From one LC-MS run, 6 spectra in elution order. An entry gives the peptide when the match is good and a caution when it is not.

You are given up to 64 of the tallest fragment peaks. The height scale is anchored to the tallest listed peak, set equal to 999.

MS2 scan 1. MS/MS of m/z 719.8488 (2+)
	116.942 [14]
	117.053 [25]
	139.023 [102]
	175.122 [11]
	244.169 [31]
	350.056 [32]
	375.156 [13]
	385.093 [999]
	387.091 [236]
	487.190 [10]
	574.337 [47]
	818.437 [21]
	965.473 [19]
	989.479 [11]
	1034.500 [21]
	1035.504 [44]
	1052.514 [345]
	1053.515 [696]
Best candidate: STGEVM[Oxidation]GSDTTLPK (90%)
Chemical formula: C58H99N15O25S
Mass error: +12.0 ppm
Cleavages seen: 4 of 13
Observed mass: 1437.683 Da
Peak annotations: 244.17 is y2; 375.16 is b4; 818.44 is y8; 965.47 is y9

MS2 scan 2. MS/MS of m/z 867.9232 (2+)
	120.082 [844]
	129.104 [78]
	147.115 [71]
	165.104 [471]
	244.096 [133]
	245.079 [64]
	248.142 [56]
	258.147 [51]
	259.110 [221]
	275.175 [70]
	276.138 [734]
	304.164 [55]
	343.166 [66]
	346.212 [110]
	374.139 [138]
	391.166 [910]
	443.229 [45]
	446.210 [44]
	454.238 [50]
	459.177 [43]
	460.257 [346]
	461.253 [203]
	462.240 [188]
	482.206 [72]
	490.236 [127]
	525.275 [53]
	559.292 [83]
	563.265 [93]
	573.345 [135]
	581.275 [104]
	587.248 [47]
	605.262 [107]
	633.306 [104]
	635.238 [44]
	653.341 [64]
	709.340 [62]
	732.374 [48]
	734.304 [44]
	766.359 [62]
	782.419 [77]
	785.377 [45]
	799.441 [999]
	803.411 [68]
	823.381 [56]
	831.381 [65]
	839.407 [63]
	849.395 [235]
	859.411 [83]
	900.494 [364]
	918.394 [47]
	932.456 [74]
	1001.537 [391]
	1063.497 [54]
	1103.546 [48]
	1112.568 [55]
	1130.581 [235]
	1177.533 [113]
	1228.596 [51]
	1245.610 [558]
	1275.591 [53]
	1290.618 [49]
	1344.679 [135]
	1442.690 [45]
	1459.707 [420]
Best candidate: KGEMINMEAVGNGQTR (60%); alternatively anything else (40%)
Observed mass: 1733.832 Da
Peak annotations: 443.23 is y4-H2O; 446.21 is b4; 461.25 is y4; 559.29 is b5; 766.36 is y14-H2O++; 785.38 is y8-NH3; 859.41 is prec-NH3++

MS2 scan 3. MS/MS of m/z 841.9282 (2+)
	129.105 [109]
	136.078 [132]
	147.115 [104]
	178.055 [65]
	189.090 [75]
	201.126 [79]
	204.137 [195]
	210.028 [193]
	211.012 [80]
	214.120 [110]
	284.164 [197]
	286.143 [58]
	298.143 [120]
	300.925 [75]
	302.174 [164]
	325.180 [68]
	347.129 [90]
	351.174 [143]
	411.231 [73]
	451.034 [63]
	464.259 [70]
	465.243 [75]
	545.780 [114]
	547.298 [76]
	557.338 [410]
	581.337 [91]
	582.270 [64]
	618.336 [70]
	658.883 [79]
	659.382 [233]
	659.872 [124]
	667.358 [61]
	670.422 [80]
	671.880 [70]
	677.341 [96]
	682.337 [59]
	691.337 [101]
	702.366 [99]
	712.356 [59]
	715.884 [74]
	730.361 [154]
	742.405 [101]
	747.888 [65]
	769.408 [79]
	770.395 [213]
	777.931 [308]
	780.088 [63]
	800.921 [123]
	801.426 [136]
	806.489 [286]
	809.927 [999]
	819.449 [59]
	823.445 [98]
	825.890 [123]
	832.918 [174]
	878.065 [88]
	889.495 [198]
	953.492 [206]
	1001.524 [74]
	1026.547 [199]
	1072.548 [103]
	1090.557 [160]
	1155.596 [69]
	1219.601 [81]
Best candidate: TSLYQHGTLAM[Oxidation]LM[Oxidation]GK (99%)
Chemical formula: C72H119N19O23S2
Mass error: +14.9 ppm
Cleavages seen: 11 of 14
Observed mass: 1681.842 Da
Peak annotations: 129.11 is y1-H2O; 136.08 is immonium Y; 147.12 is y1; 189.09 is b2; 204.14 is y2; 284.16 is b3-H2O; 302.17 is b3; 351.17 is y3; 464.26 is y4; 465.24 is b4; 545.78 is y10++; 547.30 is y5-CH4SO; 618.34 is y6-CH4SO; 682.34 is y6; 691.34 is y12++; 702.37 is a6; 712.36 is b6-H2O; 715.88 is y13-CH4SO++; 730.36 is b6; 747.89 is y13++; 809.93 is prec-CH4SO++; 832.92 is prec-H2O++; 889.50 is y9-CH4SO; 953.49 is y9; 1001.52 is b9; 1026.55 is y10-CH4SO; 1072.55 is b10; 1090.56 is y10; 1155.60 is b11-CH4SO; 1219.60 is b11

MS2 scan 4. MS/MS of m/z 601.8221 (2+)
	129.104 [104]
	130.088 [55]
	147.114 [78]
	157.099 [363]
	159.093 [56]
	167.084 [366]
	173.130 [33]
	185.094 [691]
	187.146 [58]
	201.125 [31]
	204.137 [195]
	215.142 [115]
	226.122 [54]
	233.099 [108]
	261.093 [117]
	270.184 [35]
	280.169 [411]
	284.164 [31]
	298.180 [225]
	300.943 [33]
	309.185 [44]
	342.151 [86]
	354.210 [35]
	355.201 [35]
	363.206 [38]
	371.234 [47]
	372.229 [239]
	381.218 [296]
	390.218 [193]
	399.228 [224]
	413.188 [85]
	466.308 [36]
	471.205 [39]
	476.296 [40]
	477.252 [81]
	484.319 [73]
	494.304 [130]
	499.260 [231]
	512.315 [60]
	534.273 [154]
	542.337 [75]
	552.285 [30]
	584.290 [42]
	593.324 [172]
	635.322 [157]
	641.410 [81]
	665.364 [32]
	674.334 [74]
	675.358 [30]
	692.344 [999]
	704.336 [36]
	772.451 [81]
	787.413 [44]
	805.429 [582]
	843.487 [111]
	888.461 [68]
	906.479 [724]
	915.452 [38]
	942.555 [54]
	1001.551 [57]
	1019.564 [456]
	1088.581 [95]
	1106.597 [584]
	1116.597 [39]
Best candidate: EMVAMVGLPQK (90%)
Chemical formula: C52H91N13O15S2
Mass error: +8.1 ppm
Cleavages seen: 7 of 10
Observed mass: 1201.630 Da
Peak annotations: 129.10 is y1-H2O; 130.09 is y1-NH3; 147.11 is y1; 233.10 is a2; 261.09 is b2; 342.15 is b3-H2O; 355.20 is y3-NH3; 372.23 is y3; 413.19 is b4-H2O; 542.34 is y5; 641.41 is y6; 772.45 is y7; 843.49 is y8; 942.56 is y9

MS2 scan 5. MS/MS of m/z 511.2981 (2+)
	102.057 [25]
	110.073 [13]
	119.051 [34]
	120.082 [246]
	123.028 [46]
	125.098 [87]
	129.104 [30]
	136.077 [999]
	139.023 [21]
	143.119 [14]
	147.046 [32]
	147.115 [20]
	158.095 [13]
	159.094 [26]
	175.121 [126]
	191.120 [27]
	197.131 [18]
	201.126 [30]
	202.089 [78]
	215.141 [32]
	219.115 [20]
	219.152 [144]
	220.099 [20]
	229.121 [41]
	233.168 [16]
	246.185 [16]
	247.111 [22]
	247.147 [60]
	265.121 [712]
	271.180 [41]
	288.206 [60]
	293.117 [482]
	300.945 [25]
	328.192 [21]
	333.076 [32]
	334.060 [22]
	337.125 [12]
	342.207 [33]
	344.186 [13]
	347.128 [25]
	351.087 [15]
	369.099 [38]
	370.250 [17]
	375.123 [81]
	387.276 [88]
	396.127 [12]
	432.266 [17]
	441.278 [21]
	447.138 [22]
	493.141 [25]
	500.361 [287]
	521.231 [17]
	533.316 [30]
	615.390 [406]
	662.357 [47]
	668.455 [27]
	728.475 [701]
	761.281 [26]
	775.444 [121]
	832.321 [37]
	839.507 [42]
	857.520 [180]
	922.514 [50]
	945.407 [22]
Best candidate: VFLETWVK (90%)
Chemical formula: C51H76N10O12
Mass error: +16.8 ppm
Cleavages seen: 7 of 7
Observed mass: 1020.582 Da
Peak annotations: 102.06 is immonium E; 120.08 is immonium F; 129.10 is y1-H2O; 147.12 is y1; 159.09 is immonium W; 219.15 is a2; 246.19 is y2; 247.15 is b2; 432.27 is y3; 533.32 is y4; 662.36 is y5; 775.44 is y6; 922.51 is y7
Likely co-fragmented peptide: YEIDLVLR (2+, m/z 510.79): 175.12 is y1; 288.21 is y2; 293.12 is b2; 387.28 is y3; 500.36 is y4; 521.23 is b4; 615.39 is y5; 728.48 is y6; 857.52 is y7

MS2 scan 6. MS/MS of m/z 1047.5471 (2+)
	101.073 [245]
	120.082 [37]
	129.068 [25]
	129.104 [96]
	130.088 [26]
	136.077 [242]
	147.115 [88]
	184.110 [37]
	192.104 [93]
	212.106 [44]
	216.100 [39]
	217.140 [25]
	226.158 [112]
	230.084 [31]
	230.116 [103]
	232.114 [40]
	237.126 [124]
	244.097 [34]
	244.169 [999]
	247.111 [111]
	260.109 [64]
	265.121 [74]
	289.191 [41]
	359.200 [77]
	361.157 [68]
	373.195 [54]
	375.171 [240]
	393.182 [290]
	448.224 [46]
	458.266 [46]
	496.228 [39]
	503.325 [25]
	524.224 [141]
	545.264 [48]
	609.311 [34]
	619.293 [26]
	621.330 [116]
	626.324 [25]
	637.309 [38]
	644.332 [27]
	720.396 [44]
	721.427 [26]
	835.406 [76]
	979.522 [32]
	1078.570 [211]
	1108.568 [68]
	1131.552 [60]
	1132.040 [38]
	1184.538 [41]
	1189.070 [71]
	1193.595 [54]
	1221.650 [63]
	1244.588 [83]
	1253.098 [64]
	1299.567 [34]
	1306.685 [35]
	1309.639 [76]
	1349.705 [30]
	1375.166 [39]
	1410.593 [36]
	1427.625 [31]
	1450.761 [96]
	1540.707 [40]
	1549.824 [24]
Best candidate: LTNTDVTQLEEEFATLAAK (90%)
Chemical formula: C91H148N22O34
Mass error: +12.8 ppm
Cleavages seen: 10 of 18
Observed mass: 2093.080 Da
Peak annotations: 101.07 is immonium Q; 120.08 is immonium F; 129.10 is y1-H2O; 130.09 is y1-NH3; 147.12 is y1; 289.19 is y3; 503.33 is y5; 545.26 is b5; 626.32 is b6-H2O; 644.33 is b6; 721.43 is y7; 979.52 is y9; 1108.57 is y10; 1221.65 is y11; 1349.71 is y12; 1450.76 is y13; 1549.82 is y14

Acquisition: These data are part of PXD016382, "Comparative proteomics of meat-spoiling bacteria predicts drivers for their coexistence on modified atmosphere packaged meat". Recorded for this sample: material: bacterial cells; medium: meat simulation medium; time: exponential growth phase. Digest: trypsin. Spectra from Q Exactive HF-X, fragmentation method HCD.